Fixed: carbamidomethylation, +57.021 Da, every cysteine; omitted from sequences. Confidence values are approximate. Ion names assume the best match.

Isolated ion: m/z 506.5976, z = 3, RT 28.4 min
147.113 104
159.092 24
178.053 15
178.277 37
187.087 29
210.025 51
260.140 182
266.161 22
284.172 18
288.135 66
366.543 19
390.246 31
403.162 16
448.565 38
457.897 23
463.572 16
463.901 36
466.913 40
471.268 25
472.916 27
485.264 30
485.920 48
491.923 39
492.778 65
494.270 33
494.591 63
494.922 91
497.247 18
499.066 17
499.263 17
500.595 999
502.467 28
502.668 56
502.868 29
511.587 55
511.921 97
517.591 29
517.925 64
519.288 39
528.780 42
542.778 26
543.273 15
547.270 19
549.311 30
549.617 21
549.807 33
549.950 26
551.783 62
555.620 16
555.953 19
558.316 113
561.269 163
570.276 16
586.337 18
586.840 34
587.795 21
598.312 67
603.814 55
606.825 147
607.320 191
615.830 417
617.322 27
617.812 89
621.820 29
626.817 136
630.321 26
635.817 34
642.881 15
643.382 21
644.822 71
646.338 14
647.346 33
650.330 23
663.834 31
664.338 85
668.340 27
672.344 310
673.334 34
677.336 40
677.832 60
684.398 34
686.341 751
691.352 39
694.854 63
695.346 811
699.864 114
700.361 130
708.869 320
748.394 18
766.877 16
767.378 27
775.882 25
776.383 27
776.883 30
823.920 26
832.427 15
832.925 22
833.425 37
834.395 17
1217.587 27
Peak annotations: y1 147.11, Imm-W 159.09, a2 260.14, y2-18 266.16, y2 284.17, b2 288.14, b3 403.16, y10^3 472.92, p-18^3 500.60, y8-17^2 549.81, y8^2 558.32, b8^2 561.27, y9-18^2 606.83, y9-17^2 607.32, y9^2 615.83, b9^2 617.81, b10-18^2 677.34, b10-17^2 677.83, y5 684.40, b10^2 686.34, y10-18^2 699.86, y10-17^2 700.36, y10^2 708.87, b6 834.40, b9-17 1217.59
Candidate: TWDRFQMRIHK (firm, 99%)
Modified residues: none | Formula: C68H104N22O16S | Calculated mass: 1516.7721 Da | Backbone bonds with an ion: 7 of 10 | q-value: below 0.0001 | Organism: Homo sapiens | Stretches of unproven order: R4-Q6, M7-R8

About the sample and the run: Species listed for the study: Homo sapiens and Mus musculus. Sample conditions: genotype: JMJD5 wild type. The digestion used trypsin. Tandem mass spectra were obtained on Orbitrap Fusion Lumos by means of HCD fragmentation.